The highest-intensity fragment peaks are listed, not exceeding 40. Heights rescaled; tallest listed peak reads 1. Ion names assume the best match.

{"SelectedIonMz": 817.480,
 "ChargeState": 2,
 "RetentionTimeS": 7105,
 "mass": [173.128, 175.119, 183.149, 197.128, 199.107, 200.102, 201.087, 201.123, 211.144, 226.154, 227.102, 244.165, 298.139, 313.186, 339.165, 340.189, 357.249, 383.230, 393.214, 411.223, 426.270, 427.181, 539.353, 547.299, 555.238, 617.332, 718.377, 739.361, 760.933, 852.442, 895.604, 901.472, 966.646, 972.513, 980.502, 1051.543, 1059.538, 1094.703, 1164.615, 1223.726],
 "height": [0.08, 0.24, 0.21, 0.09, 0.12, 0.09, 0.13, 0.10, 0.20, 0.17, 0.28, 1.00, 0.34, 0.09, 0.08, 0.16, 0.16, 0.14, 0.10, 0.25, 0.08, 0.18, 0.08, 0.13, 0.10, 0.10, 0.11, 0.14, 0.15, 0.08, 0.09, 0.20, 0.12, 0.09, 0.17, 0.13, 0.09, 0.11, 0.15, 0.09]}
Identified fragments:
y2 +PK: 244.165
y3 +L: 357.249
y8: 895.604
y9 +A: 966.646
y10 +Q: 1094.703
y11 +E: 1223.726
y14^2 +PEA: 760.933
b2 +LP: 211.144
b3 +E: 340.189
b4 +A: 411.223
b7 +EQA: 739.361
b8 +L: 852.442
b9 +Q: 980.502
b11 +LA: 1164.615
y2-H2O: 226.154
b4-H2O: 393.214
a2: 183.149
a4: 383.230
internal PE-CO: 199.107
internal QA: 200.102
internal EA: 201.087
internal PE: 227.102
internal PEA: 298.139
internal QAL: 313.186
internal ALQL: 426.270
internal PEAE: 427.181
internal PEAEQ: 555.238
Call: LPEAEQALQLALLPK - confident, 99%
Mods: none
Chemical formula: C75H128N18O22
Calculated mass: 1632.9451 Da
Explained intensity: 76%
Bonds covered: 12 of 14
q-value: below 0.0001
Protein's organism: Ruegeria pomeroyi
Neutral mass: 1632.945 Da

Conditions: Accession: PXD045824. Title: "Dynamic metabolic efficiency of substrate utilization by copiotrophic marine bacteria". Organisms in this study: Alteromonas macleodii and Ruegeria pomeroyi DSS-3. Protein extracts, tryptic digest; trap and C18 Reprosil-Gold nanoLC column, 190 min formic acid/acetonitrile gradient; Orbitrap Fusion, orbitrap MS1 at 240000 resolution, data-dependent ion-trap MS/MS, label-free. Proteolytic enzyme: trypsin. Spectra were acquired on Orbitrap Fusion.